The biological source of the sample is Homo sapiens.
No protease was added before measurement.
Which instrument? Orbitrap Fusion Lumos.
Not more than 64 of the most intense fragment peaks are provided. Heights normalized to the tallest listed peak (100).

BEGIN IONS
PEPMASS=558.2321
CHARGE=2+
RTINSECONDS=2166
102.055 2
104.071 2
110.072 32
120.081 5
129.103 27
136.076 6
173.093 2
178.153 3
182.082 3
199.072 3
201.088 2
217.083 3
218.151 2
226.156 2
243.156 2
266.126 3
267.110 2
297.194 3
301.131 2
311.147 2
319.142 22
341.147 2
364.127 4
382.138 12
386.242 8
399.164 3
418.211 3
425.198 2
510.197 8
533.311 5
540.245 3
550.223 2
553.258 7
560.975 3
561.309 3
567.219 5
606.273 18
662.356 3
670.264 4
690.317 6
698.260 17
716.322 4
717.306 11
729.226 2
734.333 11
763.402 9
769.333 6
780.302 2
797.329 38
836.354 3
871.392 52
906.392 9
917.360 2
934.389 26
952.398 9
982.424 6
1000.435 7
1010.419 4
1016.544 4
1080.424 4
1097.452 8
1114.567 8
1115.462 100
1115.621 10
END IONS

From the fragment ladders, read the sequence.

Taking the precursor at m/z 558.2321 with its charge of 2+, we get a neutral mass of 1114.450 Da.

y ions: C-terminus first, starting mass water plus a proton (19.018):
y1 182.082: +163.064 = Y
y2 319.142: +137.060 = H
y3 418.211: +99.069 = V
y5 606.273: +188.062 = a gap, perhaps G + M, or S + T
y6 734.333: +128.060 = Q
y7 871.392: +137.059 = H
y8 1000.435: +129.043 = E
Going from the last y ion to the whole peptide (MH+): 115.02 = D

Reading the b ions from the N-terminus, with a proton (1.007) as the start:
b? 382.138: +381.131 = a gap that this step does not resolve
b? 510.197: +128.059 = Q
b? 567.219: +57.022 = G
b? 698.260: +131.041 = M
b? 797.329: +99.069 = V
b? 934.389: +137.060 = H
Between the last b ion and the whole peptide (MH+ - H2O): 163.06 = Y

The sequence assigned to this spectrum is DEHQGMVHY, and its computed mass is 1114.450 Da.

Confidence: almost certain
What each peak is:
102.06 Imm-E
110.07 Imm-H
136.08 Imm-Y
182.08 y1
217.08 a2
266.13 HQ internal
267.11 EH internal
301.13 y2-18
319.14 y2
364.13 b3-18
382.14 b3
399.16 b7^2
418.21 y3
425.20 GMVH internal
510.20 b4
567.22 b5
606.27 y5
670.26 a6
698.26 b6
717.31 y6-17
734.33 y6
769.33 a7
780.30 b7-17
797.33 b7
871.39 y7
906.39 a8
917.36 b8-17
934.39 b8
982.42 y8-18
1000.44 y8
1115.46 precursor